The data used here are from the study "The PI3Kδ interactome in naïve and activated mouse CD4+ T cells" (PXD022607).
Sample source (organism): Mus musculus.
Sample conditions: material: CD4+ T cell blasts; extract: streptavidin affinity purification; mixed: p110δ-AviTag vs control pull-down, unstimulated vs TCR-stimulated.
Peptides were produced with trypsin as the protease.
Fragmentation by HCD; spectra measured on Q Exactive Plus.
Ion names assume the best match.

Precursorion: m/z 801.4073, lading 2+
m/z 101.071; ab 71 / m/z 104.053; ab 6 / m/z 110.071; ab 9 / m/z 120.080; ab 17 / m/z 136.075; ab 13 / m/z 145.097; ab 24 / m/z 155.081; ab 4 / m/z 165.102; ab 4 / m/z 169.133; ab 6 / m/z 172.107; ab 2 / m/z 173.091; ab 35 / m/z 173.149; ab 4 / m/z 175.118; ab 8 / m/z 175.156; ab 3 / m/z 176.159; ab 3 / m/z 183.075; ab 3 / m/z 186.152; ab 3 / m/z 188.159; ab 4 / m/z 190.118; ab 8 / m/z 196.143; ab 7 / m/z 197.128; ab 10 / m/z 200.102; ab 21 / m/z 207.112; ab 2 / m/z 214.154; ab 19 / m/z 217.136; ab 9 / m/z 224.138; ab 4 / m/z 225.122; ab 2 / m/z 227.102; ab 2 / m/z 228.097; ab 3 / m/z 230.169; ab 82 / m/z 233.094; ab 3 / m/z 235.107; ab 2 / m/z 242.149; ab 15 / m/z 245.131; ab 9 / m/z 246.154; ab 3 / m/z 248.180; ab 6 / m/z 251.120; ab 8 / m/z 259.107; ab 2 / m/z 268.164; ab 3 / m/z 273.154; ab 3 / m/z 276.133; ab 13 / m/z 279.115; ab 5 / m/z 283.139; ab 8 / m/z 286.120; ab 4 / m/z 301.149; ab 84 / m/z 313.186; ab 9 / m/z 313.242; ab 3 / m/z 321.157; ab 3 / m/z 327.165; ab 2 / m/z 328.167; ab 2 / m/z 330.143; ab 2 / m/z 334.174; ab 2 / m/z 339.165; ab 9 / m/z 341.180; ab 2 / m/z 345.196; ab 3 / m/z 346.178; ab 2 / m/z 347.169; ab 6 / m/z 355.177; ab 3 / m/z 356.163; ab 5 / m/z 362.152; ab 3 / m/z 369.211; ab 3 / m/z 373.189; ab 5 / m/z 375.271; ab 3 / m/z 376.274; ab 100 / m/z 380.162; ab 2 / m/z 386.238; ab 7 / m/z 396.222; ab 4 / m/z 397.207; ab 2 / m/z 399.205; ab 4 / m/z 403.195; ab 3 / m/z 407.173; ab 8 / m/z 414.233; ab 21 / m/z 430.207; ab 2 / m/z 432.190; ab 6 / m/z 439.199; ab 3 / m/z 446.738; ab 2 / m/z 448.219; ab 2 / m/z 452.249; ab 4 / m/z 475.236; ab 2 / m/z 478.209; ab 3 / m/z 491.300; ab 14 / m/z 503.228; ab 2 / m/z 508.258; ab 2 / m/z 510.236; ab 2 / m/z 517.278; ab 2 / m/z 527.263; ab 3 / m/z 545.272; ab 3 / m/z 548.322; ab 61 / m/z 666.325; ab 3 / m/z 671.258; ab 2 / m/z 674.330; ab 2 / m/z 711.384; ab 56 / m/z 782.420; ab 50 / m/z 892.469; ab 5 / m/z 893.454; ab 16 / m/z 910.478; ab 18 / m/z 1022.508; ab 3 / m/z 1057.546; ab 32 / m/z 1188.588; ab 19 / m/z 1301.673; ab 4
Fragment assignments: 376.274 -> y1, 491.300 -> y2, 548.322 -> y3, 711.384 -> y4, 782.420 -> y5, 910.478 -> y6, 1057.546 -> y7, 1188.588 -> y8, 1301.673 -> y9, 173.091 -> b2, 301.149 -> b3, 414.233 -> b4, 545.272 -> b5, 892.469 -> y6-18, 893.454 -> y6-17, 446.738 -> y6-18(2+), 155.081 -> b2-18, 283.139 -> b3-18, 396.222 -> b4-18, 397.207 -> b4-17, 527.263 -> b5-18, 674.330 -> b6-18, 145.097 -> a2, 273.154 -> a3, 386.238 -> a4, 517.278 -> a5, 172.107 -> internal-AQ-28, 200.102 -> internal-AQ, 207.112 -> internal-AY-28, 214.154 -> internal-QI-28, 217.136 -> internal-IM-28, 235.107 -> internal-AY, 242.149 -> internal-QI, 245.131 -> internal-IM, 251.120 -> internal-MF-28, 276.133 -> internal-FQ, 279.115 -> internal-MF, 313.186 -> internal-AQI, 347.169 -> internal-FQA, 373.189 -> internal-QIM, 407.173 -> internal-MFQ, 478.209 -> internal-MFQA, 510.236 -> internal-FQAY, 101.071 -> Imm-Q, 104.053 -> Imm-M, 120.080 -> Imm-F, 136.075 -> Imm-Y, 230.169 -> tag ion
Peptide: TAQIMFQAYGDK[TMT6plex] (confident)
Modifications: a TMT 6/10/11-plex tag on K12 | Theoretical neutral mass: 1600.8122 Da | Intensity explained: 82% | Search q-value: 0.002 | From protein: Acetyl-CoA carboxylase 1 (Acaca, Q5SWU9) | Protein positions: 1552-1563 | Measured neutral mass: 1600.800 Da